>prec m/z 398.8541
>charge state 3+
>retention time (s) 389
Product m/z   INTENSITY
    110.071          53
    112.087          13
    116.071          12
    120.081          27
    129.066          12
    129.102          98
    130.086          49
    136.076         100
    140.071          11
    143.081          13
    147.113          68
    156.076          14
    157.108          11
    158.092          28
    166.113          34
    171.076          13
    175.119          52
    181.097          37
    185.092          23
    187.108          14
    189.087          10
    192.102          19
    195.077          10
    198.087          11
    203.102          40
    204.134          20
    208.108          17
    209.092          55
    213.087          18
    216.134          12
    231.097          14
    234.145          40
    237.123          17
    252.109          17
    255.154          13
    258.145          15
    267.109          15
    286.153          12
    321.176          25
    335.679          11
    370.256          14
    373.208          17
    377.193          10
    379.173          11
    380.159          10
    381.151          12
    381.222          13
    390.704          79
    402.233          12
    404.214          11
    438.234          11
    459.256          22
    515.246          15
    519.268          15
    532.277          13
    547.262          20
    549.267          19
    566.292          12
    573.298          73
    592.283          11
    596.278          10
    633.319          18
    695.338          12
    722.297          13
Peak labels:
mz,ion
147.113,y1
234.145,y2
321.176,y3
252.109,b2
381.151,b6(2+)
129.102,y1-H2O
130.086,y1-NH3
216.134,y2-H2O
110.071,imm(H)
Match: NHHEENISSK
Confidence: 99%
Elemental formula: C48H75N17O19 | Calculated mass: 1193.5425 Da | From protein: Spectrin alpha chain, non-erythrocytic 1 (SPTAN1, A0A3Q1N827) | Location: 1946-1955 | Protein's organism: Bos taurus | Observed mass: 1193.540 Da | Stretches of unproven order: N1-H2, H3-N6

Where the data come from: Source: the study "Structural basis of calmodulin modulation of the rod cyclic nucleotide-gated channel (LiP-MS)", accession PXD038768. Species of origin: Bos taurus. The sample: material: rod outer segment membranes. Enzymatic digestion was performed using trypsin. Setup: Orbitrap Exploris 480, HCD.